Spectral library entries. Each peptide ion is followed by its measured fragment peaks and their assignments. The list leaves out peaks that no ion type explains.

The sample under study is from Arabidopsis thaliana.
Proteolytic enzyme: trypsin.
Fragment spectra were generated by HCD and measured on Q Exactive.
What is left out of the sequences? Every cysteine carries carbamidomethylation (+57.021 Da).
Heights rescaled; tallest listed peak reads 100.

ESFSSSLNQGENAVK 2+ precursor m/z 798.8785
120.081:100 = imm F
129.102:18 = y1-H2O
130.086:12 = y1-NH3
147.113:29 = y1
189.086:11 = a2
199.071:24 = b2-H2O
207.112:21 = internal SF-CO
217.079:21 = b2
235.107:13 = internal SF
244.092:23 = internal EN
246.181:17 = y2
304.126:7 = internal SFS-H2O
317.218:9 = y3
322.139:6 = internal SFS
346.139:34 = b3-H2O
364.149:7 = b3
431.262:22 = y4
433.170:31 = b4-H2O
520.203:5 = b5-H2O
560.301:6 = y5
617.324:53 = y6
728.357:13 = y7-NH3
745.384:22 = y7
842.389:13 = y8-NH3
859.423:86 = y8
955.473:8 = y9-NH3
972.508:38 = y9
1042.509:9 = y10-NH3
1059.542:57 = y10
1129.539:6 = y11-NH3
1146.572:50 = y11
1233.604:51 = y12
Confidence: 99%